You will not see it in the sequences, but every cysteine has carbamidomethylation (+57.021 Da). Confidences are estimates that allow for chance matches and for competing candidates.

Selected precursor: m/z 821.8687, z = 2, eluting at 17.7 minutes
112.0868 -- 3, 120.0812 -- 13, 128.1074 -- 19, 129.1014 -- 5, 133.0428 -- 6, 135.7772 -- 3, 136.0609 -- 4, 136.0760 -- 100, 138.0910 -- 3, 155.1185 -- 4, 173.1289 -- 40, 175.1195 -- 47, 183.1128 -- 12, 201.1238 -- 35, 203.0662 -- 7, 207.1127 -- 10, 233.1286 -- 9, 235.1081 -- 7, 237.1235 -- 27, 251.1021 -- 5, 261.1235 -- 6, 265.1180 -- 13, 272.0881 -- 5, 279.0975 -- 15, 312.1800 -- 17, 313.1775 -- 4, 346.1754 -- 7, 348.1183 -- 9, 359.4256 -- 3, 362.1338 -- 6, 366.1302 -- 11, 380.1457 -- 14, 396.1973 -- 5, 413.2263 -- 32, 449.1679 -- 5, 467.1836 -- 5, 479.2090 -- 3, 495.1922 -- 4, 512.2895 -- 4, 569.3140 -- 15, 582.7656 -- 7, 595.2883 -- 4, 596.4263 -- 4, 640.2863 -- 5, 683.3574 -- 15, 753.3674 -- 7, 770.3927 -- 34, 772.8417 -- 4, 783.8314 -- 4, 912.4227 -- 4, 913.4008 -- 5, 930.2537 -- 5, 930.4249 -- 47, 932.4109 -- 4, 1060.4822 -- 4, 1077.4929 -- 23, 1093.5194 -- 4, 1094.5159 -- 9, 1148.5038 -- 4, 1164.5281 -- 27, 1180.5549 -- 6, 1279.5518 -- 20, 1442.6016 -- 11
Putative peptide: VTYDSFCSNGVTHR, very high, 99%
Precursor error: +1.4 ppm
Intensity explained: 85%
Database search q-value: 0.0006
Precursor neutral mass: 1641.723 Da
Labelled peaks:
mz,ion
136.08,Imm-Y
930.42,y8
175.12,y1
173.13,a2
201.12,b2
770.39,y7
413.23,y3
237.12,internal-TY-CO
1164.53,y10
1077.49,y9
1279.55,y11
312.18,y2
683.36,y6
569.31,y5
279.10,internal-YD
380.15,internal-TYD
265.12,internal-TY
120.08,Imm-F
183.11,b2-H2O
366.13,internal-YDS
1442.60,y12
207.11,internal-SF-CO
348.12,internal-YDS-H2O
582.77,y10++
346.18,b3-H2O
753.37,y7-NH3
235.11,internal-SF
203.07,internal-DS
133.04,Imm-C(cam)
362.13,internal-TYD-H2O
251.10,internal-YD-CO
913.40,y8-NH3
640.29,y11++
396.20,y3-NH3
467.18,internal-TYDS
512.29,y4
313.18,y2 isotope
912.42,y8-H2O
1060.48,y9-NH3
112.09,Imm-R-NH3
479.21,b4

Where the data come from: Protein cleavage by trypsin. Data were collected with HCD fragmentation on Q Exactive Plus.